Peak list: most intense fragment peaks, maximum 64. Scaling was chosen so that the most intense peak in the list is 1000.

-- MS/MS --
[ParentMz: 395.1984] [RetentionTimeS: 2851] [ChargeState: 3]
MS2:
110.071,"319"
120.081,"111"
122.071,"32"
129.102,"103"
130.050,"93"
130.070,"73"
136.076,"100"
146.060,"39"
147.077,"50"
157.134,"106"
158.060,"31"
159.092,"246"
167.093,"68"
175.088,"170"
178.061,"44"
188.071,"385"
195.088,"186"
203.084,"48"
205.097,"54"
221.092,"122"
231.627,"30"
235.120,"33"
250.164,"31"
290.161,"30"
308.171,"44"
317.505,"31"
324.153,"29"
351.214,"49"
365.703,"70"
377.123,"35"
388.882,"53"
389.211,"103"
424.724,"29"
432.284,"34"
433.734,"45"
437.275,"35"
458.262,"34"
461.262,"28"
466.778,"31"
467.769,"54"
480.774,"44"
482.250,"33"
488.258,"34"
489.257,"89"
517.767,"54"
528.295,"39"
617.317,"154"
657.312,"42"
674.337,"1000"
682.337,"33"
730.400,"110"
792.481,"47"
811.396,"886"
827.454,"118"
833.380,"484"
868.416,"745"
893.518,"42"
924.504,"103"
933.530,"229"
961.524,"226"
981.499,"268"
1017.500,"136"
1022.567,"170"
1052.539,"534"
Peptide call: MALGHGQARGW (confidence 0.99)
Formula: C51H78N18O13S; Calculated mass: 1182.5716 Da; Precursor mass error: +1.5 ppm; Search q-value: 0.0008; Taxon: Homo sapiens; Order not fixed by the main ion series: A8-G10
Fragment annotation: 674.34 -> y6, 811.40 -> y7, 868.42 -> y8, 1052.54 -> y10, 110.07 -> immonium H, 981.50 -> y9, 159.09 -> immonium W, 195.09 -> internal-GH, 175.09 -> a2, 617.32 -> y5, 489.26 -> y4, 167.09 -> internal-GH-CO, 205.10 -> y1, 203.08 -> b2, 308.17 -> internal-LGH, 657.31 -> y6-NH3

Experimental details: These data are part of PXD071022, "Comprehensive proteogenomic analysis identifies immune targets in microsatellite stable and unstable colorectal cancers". Organism of origin: Homo sapiens. Conditions of this sample: material: primary tumor tissue (colon); clinical group: colorectal adenocarcinoma; extract: HLA class I peptides (W6/32 immunoprecipitation). Note that the peptides were measured with no protease digestion. Instrument = Orbitrap Ascend.